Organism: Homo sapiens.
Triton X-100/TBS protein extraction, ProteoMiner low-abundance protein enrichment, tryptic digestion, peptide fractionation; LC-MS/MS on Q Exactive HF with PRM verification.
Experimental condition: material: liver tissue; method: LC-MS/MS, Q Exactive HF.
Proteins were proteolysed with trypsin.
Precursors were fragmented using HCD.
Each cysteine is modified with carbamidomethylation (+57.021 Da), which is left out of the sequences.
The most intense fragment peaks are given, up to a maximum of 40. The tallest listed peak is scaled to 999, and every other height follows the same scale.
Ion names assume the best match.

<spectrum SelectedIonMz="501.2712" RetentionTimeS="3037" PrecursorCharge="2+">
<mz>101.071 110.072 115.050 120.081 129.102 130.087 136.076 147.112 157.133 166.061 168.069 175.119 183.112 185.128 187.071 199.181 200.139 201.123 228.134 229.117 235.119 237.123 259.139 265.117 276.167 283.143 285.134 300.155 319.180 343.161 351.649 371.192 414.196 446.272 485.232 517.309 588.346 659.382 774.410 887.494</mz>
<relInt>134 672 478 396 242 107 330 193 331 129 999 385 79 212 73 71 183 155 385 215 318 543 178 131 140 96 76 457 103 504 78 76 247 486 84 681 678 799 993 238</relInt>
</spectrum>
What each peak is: 115.050 is b1, 175.119 is y1, 187.071 is DA internal, 200.139 is a2, 201.123 is LD-CO internal, 228.134 is b2, 229.117 is LD internal, 259.139 is y2-NH3, 276.167 is y2, 300.155 is LDA internal, 343.161 is b3, 371.192 is LDAA internal, 414.196 is b4, 446.272 is y4, 485.232 is b5, 517.309 is y5, 588.346 is y6, 659.382 is y7, 774.410 is y8, 887.494 is y9
Possible sequences:
1) (+43.01)-ALDAAAGITR: 99%
Modifications: carbamylation on the N-terminus; Elemental formula: C41H72N14O15; Precursor error: -2.3 ppm; Intensity explained: 59%; From protein: Receptor expression-enhancing protein 6 (REEP6, Q96HR9); Location: 162-171; Species: Homo sapiens; Order not shown by the fragments: G7-I8